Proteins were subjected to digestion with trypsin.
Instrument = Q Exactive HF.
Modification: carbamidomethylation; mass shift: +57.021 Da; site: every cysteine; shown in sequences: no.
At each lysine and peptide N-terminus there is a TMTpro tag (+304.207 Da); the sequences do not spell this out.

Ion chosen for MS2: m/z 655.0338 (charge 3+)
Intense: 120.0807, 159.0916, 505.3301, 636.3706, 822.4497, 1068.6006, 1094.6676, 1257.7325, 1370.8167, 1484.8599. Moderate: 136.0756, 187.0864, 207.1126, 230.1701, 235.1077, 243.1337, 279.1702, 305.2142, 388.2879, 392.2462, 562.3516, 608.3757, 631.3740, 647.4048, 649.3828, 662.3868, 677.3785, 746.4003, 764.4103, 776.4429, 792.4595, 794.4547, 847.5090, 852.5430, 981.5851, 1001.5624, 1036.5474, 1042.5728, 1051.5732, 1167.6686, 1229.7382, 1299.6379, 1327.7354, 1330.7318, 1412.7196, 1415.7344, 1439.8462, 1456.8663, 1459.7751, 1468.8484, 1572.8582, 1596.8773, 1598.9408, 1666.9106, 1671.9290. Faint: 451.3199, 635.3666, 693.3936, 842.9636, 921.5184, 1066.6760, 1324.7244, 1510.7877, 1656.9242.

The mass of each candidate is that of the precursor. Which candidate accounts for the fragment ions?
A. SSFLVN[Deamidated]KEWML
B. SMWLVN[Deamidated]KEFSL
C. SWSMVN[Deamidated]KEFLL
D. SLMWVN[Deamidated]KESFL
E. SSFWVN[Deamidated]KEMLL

(D)
For the b and y ions, the match counts are 1 for A, 6 for B, 2 for C, 10 for D and 1 for E.

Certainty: 99%
Fragment matches:
120.0807: F immonium
159.0916: W immonium
279.1702: y2
305.2142: cleaved tag
392.2462: b1
505.3301: b2
608.3757: a3
631.3740: int KES-H2O
636.3706: b3
647.4048: int VN[Deamidated]K
649.3828: int KES
677.3785: int N[Deamidated]KE
764.4103: int N[Deamidated]KES
776.4429: int VN[Deamidated]KE
794.4547: a4
822.4497: b4
842.9636: b9(2+)
921.5184: b5
1036.5474: b6
1042.5728: y6
1468.8484: b7
1666.9106: b9-H2O